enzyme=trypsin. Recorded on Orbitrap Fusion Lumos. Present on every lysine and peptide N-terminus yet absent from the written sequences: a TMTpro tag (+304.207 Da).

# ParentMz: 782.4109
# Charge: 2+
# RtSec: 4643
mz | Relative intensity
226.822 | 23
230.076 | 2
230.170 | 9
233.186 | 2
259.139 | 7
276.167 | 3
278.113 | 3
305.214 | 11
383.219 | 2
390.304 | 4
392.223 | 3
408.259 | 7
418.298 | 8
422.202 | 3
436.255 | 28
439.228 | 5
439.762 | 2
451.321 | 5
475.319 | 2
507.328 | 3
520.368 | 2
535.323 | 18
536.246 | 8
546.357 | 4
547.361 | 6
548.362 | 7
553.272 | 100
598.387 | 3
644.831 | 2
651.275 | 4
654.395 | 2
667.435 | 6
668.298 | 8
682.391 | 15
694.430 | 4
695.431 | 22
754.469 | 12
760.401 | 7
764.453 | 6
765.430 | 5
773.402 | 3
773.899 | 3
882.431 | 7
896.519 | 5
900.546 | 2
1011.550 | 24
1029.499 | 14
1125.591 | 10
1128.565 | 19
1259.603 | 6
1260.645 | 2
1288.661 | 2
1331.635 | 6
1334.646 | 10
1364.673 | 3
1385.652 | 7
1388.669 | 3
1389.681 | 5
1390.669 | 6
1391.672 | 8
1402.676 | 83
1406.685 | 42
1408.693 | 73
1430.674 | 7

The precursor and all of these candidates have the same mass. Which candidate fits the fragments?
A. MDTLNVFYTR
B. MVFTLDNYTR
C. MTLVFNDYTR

MVFTLDNYTR (B).

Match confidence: 99%
Identified fragments: internal DN at 230.076; y2-NH3 at 259.139; y2 at 276.167; internal NY at 278.113; cleaved tag at 305.214; a1 at 408.259; y3-NH3 at 422.202; b1 at 436.255; y3 at 439.228; a2 at 507.328; b2 at 535.323; y4-NH3 at 536.246; y4 at 553.272; y5-NH3 at 651.275; a3 at 654.395; y5 at 668.298; b3 at 682.391; b4-H2O at 765.430; precursor-H2O^2 at 773.402; precursor-NH3^2 at 773.899; y7 at 882.431; b5 at 896.519; b6 at 1011.550; y8 at 1029.499; b7 at 1125.591; y9 at 1128.565; b8 at 1288.661